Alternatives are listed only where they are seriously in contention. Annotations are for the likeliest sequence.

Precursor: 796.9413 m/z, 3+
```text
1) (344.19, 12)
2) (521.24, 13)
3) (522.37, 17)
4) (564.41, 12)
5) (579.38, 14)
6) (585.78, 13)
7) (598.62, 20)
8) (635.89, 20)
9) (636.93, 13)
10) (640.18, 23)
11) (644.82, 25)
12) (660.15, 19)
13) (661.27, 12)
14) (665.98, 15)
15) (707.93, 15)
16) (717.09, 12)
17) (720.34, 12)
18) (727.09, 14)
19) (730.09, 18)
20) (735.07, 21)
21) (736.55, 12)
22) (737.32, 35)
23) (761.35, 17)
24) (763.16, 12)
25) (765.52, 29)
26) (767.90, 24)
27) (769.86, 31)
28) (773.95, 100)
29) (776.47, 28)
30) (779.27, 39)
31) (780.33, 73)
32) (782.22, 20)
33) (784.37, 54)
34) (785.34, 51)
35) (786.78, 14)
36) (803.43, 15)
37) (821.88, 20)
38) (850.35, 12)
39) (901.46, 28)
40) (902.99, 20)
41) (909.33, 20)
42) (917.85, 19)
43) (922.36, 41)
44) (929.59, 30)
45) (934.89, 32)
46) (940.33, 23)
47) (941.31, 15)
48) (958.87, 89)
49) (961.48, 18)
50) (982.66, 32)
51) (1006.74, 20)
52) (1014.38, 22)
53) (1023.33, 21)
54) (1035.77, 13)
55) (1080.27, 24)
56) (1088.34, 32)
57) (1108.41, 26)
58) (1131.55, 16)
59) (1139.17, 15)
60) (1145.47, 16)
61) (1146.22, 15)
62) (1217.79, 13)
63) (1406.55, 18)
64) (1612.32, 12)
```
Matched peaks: 521.24 y4 | 780.33 y7 +GSD | 940.33 y8 +C[Carbamidomethyl] | 644.82 y11 2+ +C[Carbamidomethyl]ST | 901.46 y15 2+ | 958.87 y16 2+ +N[Deamidated] | 1088.34 y18 2+ +EE | 1145.47 y19 2+ +D | 344.19 b3 +VDE | 934.89 b16 2+ | 922.36 y8-H2O | 1023.33 y17 2+ or y9-H2O | 941.31 y8 M+1
Best match: VDEEN[Deamidated]C[Carbamidomethyl]THDC[Carbamidomethyl]STC[Carbamidomethyl]GSDC[Carbamidomethyl]ADR
Confidence: more likely than not, 80%
Precursor neutral mass: 2387.802 Da

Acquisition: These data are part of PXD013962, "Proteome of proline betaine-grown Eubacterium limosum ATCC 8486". The sample is from Eubacterium limosum. The sample: strain: ATCC 8486; material: cells; medium: defined medium with 50 mM proline betaine; treatment: growth substrate proline betaine. Proteolytic enzyme: trypsin. Spectra from Orbitrap Fusion. Fragments were measured at unit resolution, so match them within 0.5 m/z.